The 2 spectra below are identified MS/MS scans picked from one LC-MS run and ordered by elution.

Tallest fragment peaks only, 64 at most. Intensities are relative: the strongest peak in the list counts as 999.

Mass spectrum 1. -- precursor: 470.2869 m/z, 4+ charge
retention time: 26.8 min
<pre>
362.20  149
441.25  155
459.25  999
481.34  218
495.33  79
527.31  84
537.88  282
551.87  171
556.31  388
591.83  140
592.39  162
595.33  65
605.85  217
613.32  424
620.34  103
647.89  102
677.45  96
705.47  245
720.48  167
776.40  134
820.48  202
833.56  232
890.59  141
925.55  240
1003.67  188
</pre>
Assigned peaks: [(362.20, "y4"), (459.25, "y5"), (556.31, "y6"), (613.32, "y7"), (776.40, "y8"), (495.33, "b5"), (592.39, "b6"), (720.48, "b7"), (551.87, "b11^2"), (441.25, "y5-H2O")]
Sequences that fit:
* VGIKPPKGVLLYGPPGTGK | strong
Measured neutral mass: 1877.118 Da
Order not fixed by the main ion series: V1-P5, G8-L11, G16-K19

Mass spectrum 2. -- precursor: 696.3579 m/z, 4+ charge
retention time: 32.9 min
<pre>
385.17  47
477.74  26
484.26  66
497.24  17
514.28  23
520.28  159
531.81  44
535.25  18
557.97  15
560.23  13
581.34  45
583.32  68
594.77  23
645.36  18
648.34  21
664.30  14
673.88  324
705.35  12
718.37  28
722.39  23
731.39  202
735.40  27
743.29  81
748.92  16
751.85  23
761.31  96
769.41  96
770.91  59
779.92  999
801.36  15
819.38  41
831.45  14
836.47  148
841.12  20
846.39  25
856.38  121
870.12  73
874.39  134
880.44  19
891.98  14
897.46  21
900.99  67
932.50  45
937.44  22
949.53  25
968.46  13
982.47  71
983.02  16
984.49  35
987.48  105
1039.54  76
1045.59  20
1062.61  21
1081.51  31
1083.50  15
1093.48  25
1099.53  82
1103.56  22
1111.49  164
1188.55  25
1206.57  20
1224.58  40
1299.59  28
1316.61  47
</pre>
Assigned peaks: [(735.40, "y6"), (949.53, "y8"), (1062.61, "y9"), (531.81, "y9^2"), (581.34, "y10^2"), (673.88, "y12^2"), (731.39, "y13^2"), (779.92, "y14^2"), (520.28, "y14^3"), (836.47, "y15^2"), (557.97, "y15^3"), (900.99, "y16^2"), (1039.54, "y18^2"), (841.12, "y22^3"), (870.12, "y23^3"), (705.35, "b7"), (819.38, "b8"), (1111.49, "b10"), (1224.58, "b11"), (718.37, "y6-NH3"), (831.45, "y7-NH3"), (932.50, "y8-NH3"), (1045.59, "y9-NH3"), (722.39, "y13-H2O^2"), (770.91, "y14-H2O^2"), (891.98, "y16-H2O^2"), (1093.48, "b10-H2O"), (1206.57, "b11-H2O"), (1083.50, "a10"), (497.24, "internal PDGQV")]
Sequences that fit:
* SSSSVEKNYELPDGQVITIGAERFR | very strong
Measured neutral mass: 2781.402 Da
Order not fixed by the main ion series: S4-K7, G14-Q15, T18-I19, G20-R25

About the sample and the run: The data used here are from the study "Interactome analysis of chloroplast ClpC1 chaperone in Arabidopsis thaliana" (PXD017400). Origin (species): Arabidopsis thaliana. In vivo substrate trapping of the chloroplast chaperone CLPC1 in Arabidopsis thaliana. Rosette leaf extracts from plants expressing STREPII-tagged CLPC1 wild type or a Walker B trap mutant were affinity purified and analysed by gel-slice LC-MS/MS to find enriched interactors. Conditions of this sample: material: rosette leaf, StrepTactin affinity eluate. Proteolysis: trypsin. Instrument of acquisition: Q Exactive.